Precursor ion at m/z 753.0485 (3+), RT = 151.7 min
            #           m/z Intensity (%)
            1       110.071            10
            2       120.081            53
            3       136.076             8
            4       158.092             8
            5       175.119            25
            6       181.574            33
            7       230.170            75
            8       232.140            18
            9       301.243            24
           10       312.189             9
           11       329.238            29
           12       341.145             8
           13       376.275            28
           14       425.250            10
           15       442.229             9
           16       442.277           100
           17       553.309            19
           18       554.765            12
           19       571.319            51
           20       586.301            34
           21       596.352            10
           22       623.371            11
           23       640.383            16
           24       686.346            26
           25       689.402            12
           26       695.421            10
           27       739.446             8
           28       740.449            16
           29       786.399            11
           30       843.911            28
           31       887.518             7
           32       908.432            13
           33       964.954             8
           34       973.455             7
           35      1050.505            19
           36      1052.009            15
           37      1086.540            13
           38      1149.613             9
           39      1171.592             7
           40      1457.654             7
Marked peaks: 175.119 [y1 +R]; 232.140 [y2 +G]; 442.277 [y4 +PL]; 571.319 [y5 +E]; 686.346 [y6 +D]; 973.455 [y9 +TAD]; 1086.540 [y10 +I]; 964.954 [y17^2+]; 329.238 [b1 +(tmt)-V]; 740.449 [b5]; 887.518 [b6 +F]; 1171.592 [b8 +FD(na)]; 158.092 [y1-NH3]; 425.250 [y4-NH3]; 553.309 [y5-H2O]; 623.371 [b4-H2O]; 301.243 [a1]; 120.081 [imm F]; 230.170 [whole tag]
Assignment: (tmt)-VNPTVFFDITADDEPLGR with a sodium ion in place of a proton (+21.982 Da) (unlocalised)
Certainty: probable
Competing matches: nothing close
Species: Mus musculus

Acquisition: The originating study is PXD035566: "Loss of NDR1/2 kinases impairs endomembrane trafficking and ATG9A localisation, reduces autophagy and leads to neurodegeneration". Organism of origin: Mus musculus. The sample: strain: C57BL/6J background; material: hippocampus; time: postnatal day 20; extract: total proteome (phospho-enrichment flow-through), high-pH reversed-phase fraction; tmt mix: 5 control and 5 Ndr1/2 double knockout hippocampi; fraction: high-pH fraction 4. Proteolysis: trypsin. Recorded with HCD fragmentation (instrument: Orbitrap Eclipse).